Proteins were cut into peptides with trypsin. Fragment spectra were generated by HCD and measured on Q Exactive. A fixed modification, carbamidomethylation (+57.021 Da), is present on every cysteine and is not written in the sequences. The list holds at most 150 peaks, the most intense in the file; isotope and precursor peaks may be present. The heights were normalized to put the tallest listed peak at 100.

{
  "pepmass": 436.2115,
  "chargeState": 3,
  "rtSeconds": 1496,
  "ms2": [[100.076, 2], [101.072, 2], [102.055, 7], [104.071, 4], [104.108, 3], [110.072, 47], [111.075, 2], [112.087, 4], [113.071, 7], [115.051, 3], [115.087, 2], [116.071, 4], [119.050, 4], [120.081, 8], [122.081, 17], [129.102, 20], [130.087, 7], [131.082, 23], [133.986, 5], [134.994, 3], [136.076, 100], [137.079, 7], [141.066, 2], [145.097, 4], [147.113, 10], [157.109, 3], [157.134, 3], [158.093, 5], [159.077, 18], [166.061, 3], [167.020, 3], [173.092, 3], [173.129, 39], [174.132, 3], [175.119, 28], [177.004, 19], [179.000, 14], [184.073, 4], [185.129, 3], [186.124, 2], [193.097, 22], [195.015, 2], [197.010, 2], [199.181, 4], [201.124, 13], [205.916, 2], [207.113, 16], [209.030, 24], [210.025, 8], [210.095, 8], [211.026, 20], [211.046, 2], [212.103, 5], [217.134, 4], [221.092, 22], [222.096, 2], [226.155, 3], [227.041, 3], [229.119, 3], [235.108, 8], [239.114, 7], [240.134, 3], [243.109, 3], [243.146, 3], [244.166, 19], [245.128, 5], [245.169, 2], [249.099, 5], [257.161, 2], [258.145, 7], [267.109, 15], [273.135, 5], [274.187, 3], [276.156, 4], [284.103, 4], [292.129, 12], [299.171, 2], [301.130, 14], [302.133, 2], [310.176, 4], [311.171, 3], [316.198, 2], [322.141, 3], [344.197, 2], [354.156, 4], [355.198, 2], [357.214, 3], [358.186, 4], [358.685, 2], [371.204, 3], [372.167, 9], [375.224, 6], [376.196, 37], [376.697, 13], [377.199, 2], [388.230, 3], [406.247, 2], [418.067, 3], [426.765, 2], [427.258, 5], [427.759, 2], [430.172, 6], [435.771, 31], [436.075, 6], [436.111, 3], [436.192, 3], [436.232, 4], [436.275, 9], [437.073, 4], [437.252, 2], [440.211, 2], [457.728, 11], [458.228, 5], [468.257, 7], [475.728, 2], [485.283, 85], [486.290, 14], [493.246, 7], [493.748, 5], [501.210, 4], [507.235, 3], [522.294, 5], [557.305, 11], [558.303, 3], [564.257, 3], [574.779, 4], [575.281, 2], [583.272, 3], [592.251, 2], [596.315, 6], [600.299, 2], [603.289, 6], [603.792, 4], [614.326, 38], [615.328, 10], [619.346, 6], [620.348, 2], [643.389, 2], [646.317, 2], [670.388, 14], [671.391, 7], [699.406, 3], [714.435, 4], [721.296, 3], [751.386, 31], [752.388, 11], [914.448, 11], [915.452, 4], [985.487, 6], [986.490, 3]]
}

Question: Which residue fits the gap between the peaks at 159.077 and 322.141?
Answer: For a gap of 163.064, the match is tyrosine (Y), with residue mass 163.063.

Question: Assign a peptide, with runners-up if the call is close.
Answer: TGYAYHEPNVR
Estimated confidence: 99%
Alternatives: -

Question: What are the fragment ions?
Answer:
102.055 → immonium E
110.072 → immonium H
111.075 → immonium H iso1
112.087 → immonium R-NH3
131.082 → a2
136.076 → immonium Y
137.079 → immonium Y iso1
141.066 → b2-H2O
157.109 → y1-H2O
158.093 → y1-NH3
159.077 → b2
175.119 → y1
193.097 → internal GY-CO
207.113 → internal YA-CO
212.103 → internal PN
221.092 → internal GY
222.096 → internal GY iso1
235.108 → internal YA
239.114 → internal HE-CO
243.146 → y4++
249.099 → internal HE-H2O
257.161 → y2-NH3
267.109 → internal HE
273.135 → internal YH-CO
274.187 → y2
292.129 → internal GYA
301.130 → internal YH
302.133 → internal YH iso1
311.171 → internal PNV
322.141 → b3
371.204 → y3-NH3
372.167 → internal AYH
376.196 → y6++
376.697 → y6++ iso1
377.199 → y6++ iso2
388.230 → y3
430.172 → internal YHE
440.211 → internal EPNV
457.728 → y7++
458.228 → y7++ iso1
468.257 → y4-NH3
485.283 → y4
486.290 → y4 iso1
493.246 → y8++
493.748 → y8++ iso1
501.210 → internal AYHE
574.779 → y9++
575.281 → y9++ iso1
596.315 → y5-H2O
603.289 → y10++
603.792 → y10++ iso1
614.326 → y5
615.328 → y5 iso1
751.386 → y6
752.388 → y6 iso1
914.448 → y7
915.452 → y7 iso1
985.487 → y8
986.490 → y8 iso1

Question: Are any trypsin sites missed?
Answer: None.

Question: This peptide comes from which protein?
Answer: Uncharacterized protein (BOX15_Mlig022882g3, A0A267H8C2), residues 381 to 391; it is shared, with other genes numbering 3.

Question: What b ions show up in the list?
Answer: b2 and b3.